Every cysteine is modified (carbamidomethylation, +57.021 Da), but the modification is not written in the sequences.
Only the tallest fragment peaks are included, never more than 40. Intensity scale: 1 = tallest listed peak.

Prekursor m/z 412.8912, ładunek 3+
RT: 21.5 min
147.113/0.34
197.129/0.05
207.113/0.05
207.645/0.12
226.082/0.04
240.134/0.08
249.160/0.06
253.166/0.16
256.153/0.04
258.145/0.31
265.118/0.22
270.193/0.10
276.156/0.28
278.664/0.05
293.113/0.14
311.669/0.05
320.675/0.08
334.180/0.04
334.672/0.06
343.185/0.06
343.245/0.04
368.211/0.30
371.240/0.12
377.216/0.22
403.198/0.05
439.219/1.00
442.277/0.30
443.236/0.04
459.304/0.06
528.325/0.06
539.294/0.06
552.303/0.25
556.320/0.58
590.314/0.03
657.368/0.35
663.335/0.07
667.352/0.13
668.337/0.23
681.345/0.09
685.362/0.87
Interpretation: LRTANEIYEK
ID confidence: 99%
Mods: none
Monoisotopic mass: 1235.6510 Da
Bond coverage: 8 of 9
Precursor neutral mass: 1235.652 Da
Order not shown by the fragments: L1-R2
Assignments: 439.22 -> y3, 685.36 -> b6, 556.32 -> b5, 657.37 -> a6, 147.11 -> y1, 258.15 -> y2-H2O, 442.28 -> b4, 276.16 -> y2, 552.30 -> y4, 668.34 -> b6-NH3, 265.12 -> int YE-CO, 253.17 -> b2-NH3, 293.11 -> int YE, 667.35 -> b6-H2O, 371.24 -> b3, 270.19 -> b2, 681.35 -> y5, 663.34 -> y5-H2O, 334.67 -> b6-NH3++, 539.29 -> b5-NH3, 528.33 -> a5, 343.19 -> b6++, 278.66 -> b5++, 443.24 -> int RTAN, 334.18 -> b6-H2O++, 343.25 -> a3

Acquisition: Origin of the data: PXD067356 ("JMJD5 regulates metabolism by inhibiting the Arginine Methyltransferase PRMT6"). Species in the dataset: Homo sapiens and Mus musculus. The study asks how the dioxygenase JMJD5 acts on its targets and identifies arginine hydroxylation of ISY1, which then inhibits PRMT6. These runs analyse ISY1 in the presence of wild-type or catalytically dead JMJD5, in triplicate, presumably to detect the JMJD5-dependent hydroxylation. The proteins had been digested by trypsin. Spectra were recorded on Orbitrap Fusion Lumos using HCD fragmentation.